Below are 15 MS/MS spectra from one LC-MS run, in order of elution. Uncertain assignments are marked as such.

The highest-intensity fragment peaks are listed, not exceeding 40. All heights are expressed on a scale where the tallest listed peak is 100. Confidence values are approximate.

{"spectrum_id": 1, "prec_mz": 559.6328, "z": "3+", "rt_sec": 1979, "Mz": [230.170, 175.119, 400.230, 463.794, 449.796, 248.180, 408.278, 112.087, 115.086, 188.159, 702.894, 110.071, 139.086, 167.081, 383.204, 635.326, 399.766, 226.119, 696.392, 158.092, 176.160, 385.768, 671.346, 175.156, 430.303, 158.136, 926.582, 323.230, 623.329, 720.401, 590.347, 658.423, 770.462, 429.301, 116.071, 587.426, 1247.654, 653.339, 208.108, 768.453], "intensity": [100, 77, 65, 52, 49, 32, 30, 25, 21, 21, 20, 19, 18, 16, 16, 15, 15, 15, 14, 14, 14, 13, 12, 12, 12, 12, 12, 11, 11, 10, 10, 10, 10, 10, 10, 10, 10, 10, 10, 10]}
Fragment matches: {"whole tag": 230.170, "y1": 175.119, "y3": 400.230, "b5^2": 463.794, "imm(R-NH3)": 112.087, "y3-NH3": 383.204, "b4^2": 399.766, "y1-NH3": 158.092, "b5": 926.582, "b8-H3PO4^2": 590.347, "b1": 587.426, "y6-H3PO4": 653.339}
Proposed sequence: [+229.1629]-K[+229.1629]GPGQPSS[+79.9663]PQR, 85%; [+229.1629]-K[+229.1629]GPGQPS[+79.9663]SPQR, 15%
Protein match: CD2 antigen cytoplasmic tail-binding protein 2 (CD2BP2, O95400)

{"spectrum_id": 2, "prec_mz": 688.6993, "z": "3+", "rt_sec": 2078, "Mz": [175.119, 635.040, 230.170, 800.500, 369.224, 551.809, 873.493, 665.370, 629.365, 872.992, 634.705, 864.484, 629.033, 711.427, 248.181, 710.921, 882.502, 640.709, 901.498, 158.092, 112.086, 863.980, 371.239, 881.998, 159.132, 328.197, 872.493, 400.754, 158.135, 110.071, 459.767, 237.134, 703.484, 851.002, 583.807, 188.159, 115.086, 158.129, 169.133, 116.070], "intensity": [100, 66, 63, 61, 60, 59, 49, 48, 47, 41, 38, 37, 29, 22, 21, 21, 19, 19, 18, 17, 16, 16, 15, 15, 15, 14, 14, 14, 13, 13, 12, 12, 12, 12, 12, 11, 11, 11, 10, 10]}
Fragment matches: {"y1": 175.119, "whole tag": 230.170, "b4-H3PO4": 800.500, "y10-CH4SO^2": 551.809, "y6-CH4SO": 665.370, "y1-NH3": 158.092, "imm(R-NH3)": 112.086, "y3": 371.239, "b4-H3PO4^2": 400.754, "a3": 703.484, "y10^2": 583.807}
Proposed sequence: [+229.1629]-GSK[+229.1629]S[+79.9663]PSPRPNM[+15.9949]PVR, 55%; something else, 45%

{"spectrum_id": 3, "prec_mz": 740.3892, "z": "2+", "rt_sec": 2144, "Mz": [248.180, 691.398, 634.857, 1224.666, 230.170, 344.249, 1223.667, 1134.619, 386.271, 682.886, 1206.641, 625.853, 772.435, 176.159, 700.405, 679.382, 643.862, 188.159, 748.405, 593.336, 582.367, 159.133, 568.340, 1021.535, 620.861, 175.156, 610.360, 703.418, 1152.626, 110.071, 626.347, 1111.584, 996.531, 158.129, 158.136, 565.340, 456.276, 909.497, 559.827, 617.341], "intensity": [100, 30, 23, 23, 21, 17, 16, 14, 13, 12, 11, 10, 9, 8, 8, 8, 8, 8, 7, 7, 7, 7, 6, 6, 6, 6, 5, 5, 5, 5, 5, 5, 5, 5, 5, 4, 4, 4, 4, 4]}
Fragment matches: {"whole tag": 230.170, "b1": 386.271, "b2-NH3": 456.276, "y3-NH3": 617.341}
Proposed sequence: [+229.1629]-RSEEDEEK[+229.1629], 60%; something else, 40%

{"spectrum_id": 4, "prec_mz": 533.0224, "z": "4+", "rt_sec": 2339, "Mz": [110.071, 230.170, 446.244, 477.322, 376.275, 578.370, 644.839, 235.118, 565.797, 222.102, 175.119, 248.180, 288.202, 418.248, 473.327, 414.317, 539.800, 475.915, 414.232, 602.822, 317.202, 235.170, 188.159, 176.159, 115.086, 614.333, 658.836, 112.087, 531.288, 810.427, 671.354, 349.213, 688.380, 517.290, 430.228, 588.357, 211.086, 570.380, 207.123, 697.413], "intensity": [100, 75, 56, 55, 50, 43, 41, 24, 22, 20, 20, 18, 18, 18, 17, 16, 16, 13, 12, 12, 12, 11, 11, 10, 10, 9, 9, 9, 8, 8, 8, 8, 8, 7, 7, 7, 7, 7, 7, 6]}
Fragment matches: {"imm(H)": 110.071, "whole tag": 230.170, "b2": 446.244, "y2": 477.322, "y1": 376.275, "y3": 578.370, "internal PH": 235.118, "b9-H3PO4^2": 565.797, "a2": 418.248, "b6^2": 414.232, "y8-H3PO4^2": 602.822, "b1": 317.202, "b4": 614.333, "b10-H3PO4^2": 658.836, "imm(R-NH3)": 112.087, "b8^2": 531.288, "b6-NH3": 810.427, "b5": 671.354, "y4-H2O^2": 349.213, "internal PH-CO": 207.123, "y4-H2O": 697.413}
Proposed sequence: [+229.1629]-SEPAGRPHS[+79.9663]WHTTK[+229.1629], 99%
Protein match: Protein Shroom3 (SHROOM3, Q8TF72)

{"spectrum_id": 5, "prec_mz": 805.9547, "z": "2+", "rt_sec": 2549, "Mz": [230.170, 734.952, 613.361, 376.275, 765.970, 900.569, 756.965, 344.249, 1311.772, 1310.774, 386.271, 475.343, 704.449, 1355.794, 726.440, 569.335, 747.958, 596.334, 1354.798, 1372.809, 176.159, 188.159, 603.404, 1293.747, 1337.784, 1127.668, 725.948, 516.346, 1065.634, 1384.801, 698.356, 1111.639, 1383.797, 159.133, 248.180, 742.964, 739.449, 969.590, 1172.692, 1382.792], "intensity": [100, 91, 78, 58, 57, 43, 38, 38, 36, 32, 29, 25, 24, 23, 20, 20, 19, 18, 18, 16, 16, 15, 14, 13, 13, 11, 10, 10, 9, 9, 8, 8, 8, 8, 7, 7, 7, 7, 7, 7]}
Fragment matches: {"whole tag": 230.170, "b4-H3PO4": 613.361, "y1": 376.275, "y6": 900.569, "precursor-H3PO4^2": 756.965, "b1": 386.271, "y2": 475.343, "y4": 704.449, "b9-H3PO4^2": 569.335, "y3": 603.404, "y9-H3PO4": 1127.668, "a3": 516.346, "y7-H3PO4": 969.590}
Proposed sequence: [+229.1629]-RGTS[+79.9663]PVTQVK[+229.1629], 98%
Protein match: Transcription factor SOX-6 (SOX6, P35712)

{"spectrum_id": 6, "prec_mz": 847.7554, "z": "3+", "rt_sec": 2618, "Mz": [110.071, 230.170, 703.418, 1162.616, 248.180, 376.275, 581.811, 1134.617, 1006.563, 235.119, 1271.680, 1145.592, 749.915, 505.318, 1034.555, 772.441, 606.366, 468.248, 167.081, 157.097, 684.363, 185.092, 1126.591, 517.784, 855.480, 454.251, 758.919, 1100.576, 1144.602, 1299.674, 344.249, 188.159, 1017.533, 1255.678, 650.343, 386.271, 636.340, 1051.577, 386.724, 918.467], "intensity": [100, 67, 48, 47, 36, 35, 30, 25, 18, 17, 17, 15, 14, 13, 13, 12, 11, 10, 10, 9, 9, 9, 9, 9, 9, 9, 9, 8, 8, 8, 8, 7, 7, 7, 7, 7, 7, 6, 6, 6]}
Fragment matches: {"imm(H)": 110.071, "whole tag": 230.170, "y4": 703.418, "b8": 1162.616, "y1": 376.275, "b8^2": 581.811, "a8": 1134.617, "a7": 1006.563, "internal HP": 235.119, "a9": 1271.680, "b8-NH3": 1145.592, "y2": 505.318, "b7": 1034.555, "y5-H3PO4": 772.441, "y3": 606.366, "b6^2": 468.248, "internal PS-H2O": 167.081, "internal PS-CO": 157.097, "b4-NH3": 684.363, "internal PS": 185.092, "b7^2": 517.784, "b8-H2O": 1144.602, "b9": 1299.674, "b7-NH3": 1017.533, "b9^2": 650.343, "b1": 386.271, "y5-H3PO4^2": 386.724, "b6-NH3": 918.467}
Proposed sequence: [+229.1629]-RNSNFSVQHPSSTS[+79.9663]PTEK[+229.1629], 90%
Protein match: DNA excision repair protein ERCC-6 (ERCC6, Q03468)

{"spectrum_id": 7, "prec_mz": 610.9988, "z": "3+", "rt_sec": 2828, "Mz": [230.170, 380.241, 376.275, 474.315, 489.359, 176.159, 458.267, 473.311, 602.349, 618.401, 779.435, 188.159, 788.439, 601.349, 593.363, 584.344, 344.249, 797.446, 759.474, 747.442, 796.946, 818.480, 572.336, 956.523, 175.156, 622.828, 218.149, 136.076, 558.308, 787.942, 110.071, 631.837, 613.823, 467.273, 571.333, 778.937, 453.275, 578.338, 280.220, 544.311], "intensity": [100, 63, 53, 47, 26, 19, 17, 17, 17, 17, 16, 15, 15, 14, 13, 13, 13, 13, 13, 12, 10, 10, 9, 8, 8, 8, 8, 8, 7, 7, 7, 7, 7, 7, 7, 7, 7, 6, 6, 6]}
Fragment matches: {"whole tag": 230.170, "b3^2": 380.241, "y1": 376.275, "y2": 489.359, "b5-H3PO4^2": 458.267, "y3": 618.401, "b3": 759.474, "y4": 747.442, "y5": 818.480, "b8-H3PO4^2": 622.828, "b7-H3PO4^2": 558.308, "precursor-H3PO4^3": 578.338}
Proposed sequence: [+229.1629]-K[+229.1629]GDSS[+79.9663]AEELK[+229.1629], 70%; [+229.1629]-K[+229.1629]GDS[+79.9663]SAEELK[+229.1629], 30%
Protein match: Large ribosomal subunit protein eL13 (RPL13, P26373)

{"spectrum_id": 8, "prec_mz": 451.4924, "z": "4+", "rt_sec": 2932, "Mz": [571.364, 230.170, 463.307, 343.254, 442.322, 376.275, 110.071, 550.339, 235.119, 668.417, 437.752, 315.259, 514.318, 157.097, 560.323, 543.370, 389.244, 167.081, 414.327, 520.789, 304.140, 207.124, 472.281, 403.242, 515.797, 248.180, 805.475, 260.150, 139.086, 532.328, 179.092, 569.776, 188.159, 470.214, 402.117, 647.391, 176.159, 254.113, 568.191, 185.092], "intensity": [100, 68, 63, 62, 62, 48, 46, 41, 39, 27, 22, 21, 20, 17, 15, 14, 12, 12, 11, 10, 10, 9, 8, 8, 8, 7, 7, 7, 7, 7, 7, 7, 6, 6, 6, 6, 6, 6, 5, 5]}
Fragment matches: {"b3": 571.364, "whole tag": 230.170, "y2": 463.307, "b1": 343.254, "b2": 442.322, "y1": 376.275, "imm(H)": 110.071, "y3": 550.339, "internal PH": 235.119, "b4": 668.417, "b6-H3PO4^2": 437.752, "a1": 315.259, "internal PS-CO": 157.097, "a3": 543.370, "internal PS-H2O": 167.081, "a2": 414.327, "internal PH-CO": 207.124, "b5^2": 403.242, "b5": 805.475, "y3-H2O": 532.328, "b8-H2O^2": 569.776, "internal PHS[+79.9663]": 402.117, "y4": 647.391, "internal PS": 185.092}
Proposed sequence: [+229.1629]-LVEPHS[+79.9663]PSPSSK[+229.1629], 95%
Protein match: Zinc finger protein 609 (ZNF609, O15014)

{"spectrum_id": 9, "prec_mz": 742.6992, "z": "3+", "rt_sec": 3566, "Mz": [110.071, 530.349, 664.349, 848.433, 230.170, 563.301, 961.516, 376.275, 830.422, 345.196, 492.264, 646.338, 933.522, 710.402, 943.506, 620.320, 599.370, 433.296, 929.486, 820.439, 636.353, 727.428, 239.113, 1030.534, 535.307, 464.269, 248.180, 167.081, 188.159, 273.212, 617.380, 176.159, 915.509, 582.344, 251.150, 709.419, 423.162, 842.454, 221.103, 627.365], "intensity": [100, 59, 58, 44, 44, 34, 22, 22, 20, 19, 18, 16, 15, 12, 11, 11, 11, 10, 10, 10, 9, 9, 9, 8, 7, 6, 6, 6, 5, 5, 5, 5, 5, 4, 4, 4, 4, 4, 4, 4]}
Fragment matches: {"imm(H)": 110.071, "y3": 530.349, "b4": 664.349, "b6": 848.433, "whole tag": 230.170, "b3": 563.301, "b7": 961.516, "y1": 376.275, "b6-H2O": 830.422, "b1": 345.196, "b2": 492.264, "b4-H2O": 646.338, "a7": 933.522, "b7-H2O": 943.506, "y4-H3PO4": 599.370, "y2": 433.296, "y7-H3PO4": 929.486, "a6": 820.439, "a4": 636.353, "y5-H3PO4": 727.428, "internal HT": 239.113, "y8-H3PO4": 1030.534, "a3": 535.307, "a2": 464.269, "internal LH": 251.150, "y6-H3PO4": 842.454, "internal HT-H2O": 221.103}
Proposed sequence: [+229.1629]-DFATPSLHTSDQS[+79.9663]PGK[+229.1629], 75%; [+229.1629]-DFATPSLHTS[+79.9663]DQSPGK[+229.1629], 20%
Protein match: E3 ubiquitin-protein ligase RNF213 (RNF213, Q63HN8)

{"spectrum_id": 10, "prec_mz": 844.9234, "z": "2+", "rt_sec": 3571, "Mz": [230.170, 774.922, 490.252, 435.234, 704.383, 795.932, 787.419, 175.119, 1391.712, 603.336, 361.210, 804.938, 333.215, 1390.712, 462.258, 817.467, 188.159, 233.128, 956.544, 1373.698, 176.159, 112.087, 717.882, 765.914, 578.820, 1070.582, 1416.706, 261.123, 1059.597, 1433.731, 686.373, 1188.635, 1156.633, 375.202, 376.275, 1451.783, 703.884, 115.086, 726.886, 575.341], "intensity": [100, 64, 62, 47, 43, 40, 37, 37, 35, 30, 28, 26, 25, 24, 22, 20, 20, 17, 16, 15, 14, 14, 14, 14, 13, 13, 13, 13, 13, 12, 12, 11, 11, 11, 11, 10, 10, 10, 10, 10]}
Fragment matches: {"whole tag": 230.170, "b2": 490.252, "y3": 435.234, "b4": 704.383, "precursor-H3PO4^2": 795.932, "y1": 175.119, "b3": 603.336, "b1": 361.210, "a1": 333.215, "a2": 462.258, "b5": 817.467, "internal PY-CO": 233.128, "b6-NH3": 956.544, "imm(R-NH3)": 112.087, "b8-H3PO4^2": 578.820, "b7-NH3": 1070.582, "internal PY": 261.123, "b4-H2O": 686.373, "b8-H3PO4": 1156.633, "a3": 575.341}
Proposed sequence: [+229.1629]-MEITIRNS[+79.9663]PYR, 99%

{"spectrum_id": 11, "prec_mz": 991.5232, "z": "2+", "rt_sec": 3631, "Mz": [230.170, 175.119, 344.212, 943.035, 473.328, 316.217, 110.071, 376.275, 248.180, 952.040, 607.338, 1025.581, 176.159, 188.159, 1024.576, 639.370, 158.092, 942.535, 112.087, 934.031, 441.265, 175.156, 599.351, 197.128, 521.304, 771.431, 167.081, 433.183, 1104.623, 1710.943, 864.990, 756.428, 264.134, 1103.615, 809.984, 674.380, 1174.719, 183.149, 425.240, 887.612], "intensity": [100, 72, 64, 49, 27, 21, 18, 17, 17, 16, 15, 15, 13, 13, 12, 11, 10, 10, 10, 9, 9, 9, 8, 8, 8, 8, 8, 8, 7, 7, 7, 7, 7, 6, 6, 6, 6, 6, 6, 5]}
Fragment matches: {"whole tag": 230.170, "y1": 175.119, "b1": 344.212, "a1": 316.217, "b4-H3PO4": 607.338, "y9 iso1": 1025.581, "y9": 1024.576, "y11^2": 639.370, "y1-NH3": 158.092, "precursor-H3PO4^2": 942.535, "imm(R-NH3)": 112.087, "b2": 441.265, "y5": 599.351, "internal PVLD": 425.240}
Proposed sequence: [+229.1629]-NPPS[+79.9663]PRPSQLPVLDR, 90%
Protein match: Helicase SRCAP (SRCAP, Q6ZRS2)

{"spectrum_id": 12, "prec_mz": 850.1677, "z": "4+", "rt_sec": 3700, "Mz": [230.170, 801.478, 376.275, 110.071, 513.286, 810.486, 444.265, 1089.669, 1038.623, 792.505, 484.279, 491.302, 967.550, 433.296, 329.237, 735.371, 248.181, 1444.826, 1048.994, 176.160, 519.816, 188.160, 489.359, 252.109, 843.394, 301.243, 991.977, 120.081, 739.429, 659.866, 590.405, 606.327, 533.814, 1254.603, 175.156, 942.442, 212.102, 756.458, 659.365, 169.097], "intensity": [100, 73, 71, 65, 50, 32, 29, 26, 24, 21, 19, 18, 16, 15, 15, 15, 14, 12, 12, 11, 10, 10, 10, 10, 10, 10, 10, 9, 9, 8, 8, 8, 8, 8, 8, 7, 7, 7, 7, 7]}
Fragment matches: {"whole tag": 230.170, "y1": 376.275, "imm(H)": 110.071, "b7-H3PO4^2": 484.279, "y2": 491.302, "b7-H3PO4": 967.550, "y4": 735.371, "y17^2": 1048.994, "y16^2": 991.977, "imm(F)": 120.081, "b10-H3PO4^2 iso1": 659.866, "y3": 606.327, "b8-H3PO4^2": 533.814, "y9": 1254.603, "y15^2": 942.442, "b5-H3PO4": 756.458, "b10-H3PO4^2": 659.365}
Proposed sequence: [+229.1629]-RSLST[+79.9663]PNVHNVSSSRPDLSGFDEDDK[+229.1629], 55%; [+229.1629]-RS[+79.9663]LSTPNVHNVSSSRPDLSGFDEDDK[+229.1629], 20%; [+229.1629]-RSLS[+79.9663]TPNVHNVSSSRPDLSGFDEDDK[+229.1629], 15%
Protein match: Kinesin-like protein KIF13A (KIF13A, Q9H1H9)

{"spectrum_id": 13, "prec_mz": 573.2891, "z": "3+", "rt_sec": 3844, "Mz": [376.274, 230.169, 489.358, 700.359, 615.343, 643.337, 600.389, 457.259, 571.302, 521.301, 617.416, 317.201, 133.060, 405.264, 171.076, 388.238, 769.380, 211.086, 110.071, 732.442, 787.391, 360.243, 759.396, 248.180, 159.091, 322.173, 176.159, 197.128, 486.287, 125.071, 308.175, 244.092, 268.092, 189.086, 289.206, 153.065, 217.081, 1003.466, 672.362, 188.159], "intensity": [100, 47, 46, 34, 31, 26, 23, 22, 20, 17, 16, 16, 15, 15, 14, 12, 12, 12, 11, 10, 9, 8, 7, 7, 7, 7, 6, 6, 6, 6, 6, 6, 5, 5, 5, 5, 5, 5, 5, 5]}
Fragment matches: {"y1": 376.274, "whole tag": 230.169, "y2": 489.358, "b5-H3PO4": 700.359, "b4-H3PO4": 643.337, "y3-NH3": 600.389, "b3-H3PO4": 457.259, "y3": 617.416, "b1": 317.201, "internal ST-H2O": 171.076, "b2": 388.238, "y4": 732.442, "b6-H3PO4": 787.391, "a2": 360.243, "imm(W)": 159.091, "internal DQ": 244.092, "internal ST": 189.086, "a1": 289.206, "internal TD": 217.081, "b8-H3PO4": 1003.466}
Proposed sequence: [+229.1629]-SAS[+79.9663]WGSTDQLK[+229.1629], 99%
Protein match: Protein FAM117B (FAM117B, Q6P1L5)

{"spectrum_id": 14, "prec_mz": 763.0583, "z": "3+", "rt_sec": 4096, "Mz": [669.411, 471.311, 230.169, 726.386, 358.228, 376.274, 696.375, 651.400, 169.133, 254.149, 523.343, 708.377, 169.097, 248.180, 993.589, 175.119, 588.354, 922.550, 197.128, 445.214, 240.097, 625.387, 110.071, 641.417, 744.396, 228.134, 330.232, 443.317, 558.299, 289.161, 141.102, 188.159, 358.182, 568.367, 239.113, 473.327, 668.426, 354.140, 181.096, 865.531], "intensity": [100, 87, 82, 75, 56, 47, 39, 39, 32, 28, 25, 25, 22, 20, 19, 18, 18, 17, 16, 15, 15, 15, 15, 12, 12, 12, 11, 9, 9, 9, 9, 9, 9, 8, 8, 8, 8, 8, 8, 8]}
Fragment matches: {"b4": 669.411, "b2": 471.311, "whole tag": 230.169, "y7-H3PO4": 726.386, "b1": 358.228, "b4-H2O": 651.400, "internal PV-CO": 169.133, "internal PVG": 254.149, "internal PA": 169.097, "b8": 993.589, "y1": 175.119, "b7": 922.550, "internal PV": 197.128, "y4-H3PO4": 445.214, "a4": 641.417, "internal VQ": 228.134, "a1": 330.232, "a2": 443.317, "y5-H3PO4": 558.299, "y2": 289.161, "internal PA-CO": 141.102, "y3-H3PO4": 358.182, "b3": 568.367, "b6": 865.531}
Proposed sequence: [+229.1629]-QLPTPVGAVQQDPALSS[+79.9663]NR, 90%; [+229.1629]-QLPTPVGAVQQDPALS[+79.9663]SNR, 10%
Protein match: Casein kinase I isoform gamma-3 (CSNK1G3, Q9Y6M4)

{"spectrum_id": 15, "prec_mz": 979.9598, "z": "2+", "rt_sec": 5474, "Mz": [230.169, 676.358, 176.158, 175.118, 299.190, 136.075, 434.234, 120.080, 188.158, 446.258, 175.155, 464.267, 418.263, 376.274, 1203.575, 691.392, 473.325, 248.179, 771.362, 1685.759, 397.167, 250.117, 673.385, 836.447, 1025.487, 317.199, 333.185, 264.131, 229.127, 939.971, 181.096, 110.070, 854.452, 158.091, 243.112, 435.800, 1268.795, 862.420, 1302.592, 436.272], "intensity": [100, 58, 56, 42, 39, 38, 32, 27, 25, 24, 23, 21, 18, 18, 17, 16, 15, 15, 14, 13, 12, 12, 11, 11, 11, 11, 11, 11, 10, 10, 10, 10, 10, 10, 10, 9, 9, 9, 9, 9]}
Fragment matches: {"whole tag": 230.169, "y6": 676.358, "y1": 175.118, "imm(Y)": 136.075, "y4": 434.234, "imm(F)": 120.080, "b2-H3PO4": 446.258, "b4": 771.362, "b1": 397.167, "b4-H3PO4": 673.385, "b5-H3PO4": 836.447, "y9": 1025.487, "y3": 333.185, "y2-NH3": 229.127, "y1-NH3": 158.091, "y8": 862.420, "y11": 1302.592}
Proposed sequence: [+229.1629]-S[+79.9663]FLNYYADLETSAR, 99%
Protein match: Amyloid beta precursor protein binding family B member 2 (APBB2, Q92870)

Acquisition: Organism(s): Homo sapiens. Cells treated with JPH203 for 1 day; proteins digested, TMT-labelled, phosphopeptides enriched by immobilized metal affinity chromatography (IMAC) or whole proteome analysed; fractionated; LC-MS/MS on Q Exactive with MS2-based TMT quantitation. Experimental condition: strain: KKU-100; material: biliary tract cancer cells; extract: IMAC phosphopeptide enrichment. Digestion was done with trypsin. The measurements were made on Q Exactive.